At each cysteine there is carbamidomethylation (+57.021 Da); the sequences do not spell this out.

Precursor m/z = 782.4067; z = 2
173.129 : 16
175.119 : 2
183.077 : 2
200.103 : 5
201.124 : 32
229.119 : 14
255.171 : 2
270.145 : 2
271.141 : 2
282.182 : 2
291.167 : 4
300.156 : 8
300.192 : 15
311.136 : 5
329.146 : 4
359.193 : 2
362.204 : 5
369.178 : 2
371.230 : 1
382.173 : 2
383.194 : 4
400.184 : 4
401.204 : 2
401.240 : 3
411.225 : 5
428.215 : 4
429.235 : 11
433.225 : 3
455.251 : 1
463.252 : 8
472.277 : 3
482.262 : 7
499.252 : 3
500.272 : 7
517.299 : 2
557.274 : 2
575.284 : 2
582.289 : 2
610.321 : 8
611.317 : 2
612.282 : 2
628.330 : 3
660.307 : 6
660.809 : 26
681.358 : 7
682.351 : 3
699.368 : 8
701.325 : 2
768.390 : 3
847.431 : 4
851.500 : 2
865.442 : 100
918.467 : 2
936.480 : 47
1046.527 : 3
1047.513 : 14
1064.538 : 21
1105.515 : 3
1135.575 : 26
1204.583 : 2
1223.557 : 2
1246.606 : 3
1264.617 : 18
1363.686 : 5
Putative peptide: SIVEAQAPSAFTAGSK 0.99
Elemental formula: C68H110N18O24 | Calculated mass: 1562.7940 Da | Share of listed intensity explained: 86% | Precursor neutral mass: 1562.799 Da
Annotation:
173.129 : 16 "a2"
175.119 : 2 "none"
183.077 : 2 "none"
200.103 : 5 "internal AQ"
201.124 : 32 "b2"
229.119 : 14 "internal VE"
255.171 : 2 "none"
270.145 : 2 "none"
271.141 : 2 "internal AQA"
282.182 : 2 "b3-H2O"
291.167 : 4 "y3"
300.156 : 8 "internal VEA"
300.192 : 15 "b3"
311.136 : 5 "internal EAQ-H2O"
329.146 : 4 "internal EAQ"
359.193 : 2 "none"
362.204 : 5 "y4"
369.178 : 2 "none"
371.230 : 1 "none"
382.173 : 2 "none"
383.194 : 4 "none"
400.184 : 4 "internal EAQA"
401.204 : 2 "none"
401.240 : 3 "a4"
411.225 : 5 "b4-H2O"
428.215 : 4 "internal VEAQ"
429.235 : 11 "b4"
433.225 : 3 "y9 2+"
455.251 : 1 "none"
463.252 : 8 "y5"
472.277 : 3 "a5"
482.262 : 7 "b5-H2O"
499.252 : 3 "none"
500.272 : 7 "b5"
517.299 : 2 "none"
557.274 : 2 "none"
575.284 : 2 "internal PSAFTA"
582.289 : 2 "none"
610.321 : 8 "y6"
611.317 : 2 "none"
612.282 : 2 "none"
628.330 : 3 "b6"
660.307 : 6 "none"
660.809 : 26 "none"
681.358 : 7 "y7"
682.351 : 3 "y14 2+"
699.368 : 8 "b7"
701.325 : 2 "none"
768.390 : 3 "y8"
847.431 : 4 "y9-H2O"
851.500 : 2 "none"
865.442 : 100 "y9"
918.467 : 2 "y10-H2O"
936.480 : 47 "y10"
1046.527 : 3 "y11-H2O"
1047.513 : 14 "y11-NH3"
1064.538 : 21 "y11"
1105.515 : 3 "none"
1135.575 : 26 "y12"
1204.583 : 2 "none"
1223.557 : 2 "none"
1246.606 : 3 "y13-H2O"
1264.617 : 18 "y13"
1363.686 : 5 "y14"

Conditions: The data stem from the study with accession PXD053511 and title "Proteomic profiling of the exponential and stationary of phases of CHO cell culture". Sample origin: Cricetulus griseus. Conditions of this sample: strain: CHO-K1GS (non-antibody producing); material: cell pellet; medium: CD FortiCHO with 4 mM L-glutamine; treatment: cycloheximide before harvest; dose: 100 µg/ml for 5 min; time: 96 h (exponential phase). Protein cleavage by trypsin. Instrument: Orbitrap Eclipse (fragmentation by HCD).